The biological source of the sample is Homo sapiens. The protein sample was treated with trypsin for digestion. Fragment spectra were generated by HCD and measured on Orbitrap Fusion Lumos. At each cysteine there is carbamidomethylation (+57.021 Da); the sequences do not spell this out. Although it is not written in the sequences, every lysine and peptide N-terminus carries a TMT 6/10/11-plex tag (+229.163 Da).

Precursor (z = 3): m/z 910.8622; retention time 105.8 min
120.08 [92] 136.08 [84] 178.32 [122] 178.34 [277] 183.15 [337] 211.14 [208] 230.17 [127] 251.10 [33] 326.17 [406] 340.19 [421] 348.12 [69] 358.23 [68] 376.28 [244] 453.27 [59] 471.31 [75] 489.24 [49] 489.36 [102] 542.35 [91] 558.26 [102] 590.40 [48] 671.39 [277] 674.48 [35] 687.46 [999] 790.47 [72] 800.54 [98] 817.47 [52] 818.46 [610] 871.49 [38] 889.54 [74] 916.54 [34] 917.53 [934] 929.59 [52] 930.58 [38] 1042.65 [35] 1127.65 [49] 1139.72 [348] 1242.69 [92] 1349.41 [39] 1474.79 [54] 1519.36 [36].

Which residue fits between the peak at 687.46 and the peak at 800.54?
Taking the difference yields 113.08, in agreement with leucine or isoleucine (L/I), residue mass 113.08.

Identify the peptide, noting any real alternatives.
QLAEFVPLDYSVPIEIPTIK
Reliability: 0.99
Other contenders: n/a

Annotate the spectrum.
imm. F 120.08, imm. Y 136.08, internal PL-CO 183.15, internal PL 211.14, tag ion 230.17, internal PLD 326.17, internal PIE 340.19, b1+ 358.23, y1+ 376.28, internal PIEI 453.27, b2+ 471.31, internal PLDY 489.24, y2+ 489.36, b3+ 542.35, y3+ 590.40, b4+ 671.39, y4+ 687.46, a5+ 790.47, y5+ 800.54, b5+ 818.46, a6+ 889.54, b6+ 917.53, y6+ 929.59, y7+ 1042.65, b8+ 1127.65, y8+ 1139.72, b9+ 1242.69, b11-H2O+ 1474.79

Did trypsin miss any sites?
No missed cleavages.

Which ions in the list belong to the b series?
b1, b2, b3, b4, b5, b6, b8 and b9.

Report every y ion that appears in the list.
y1, y2, y3, y4, y5, y6, y7 and y8.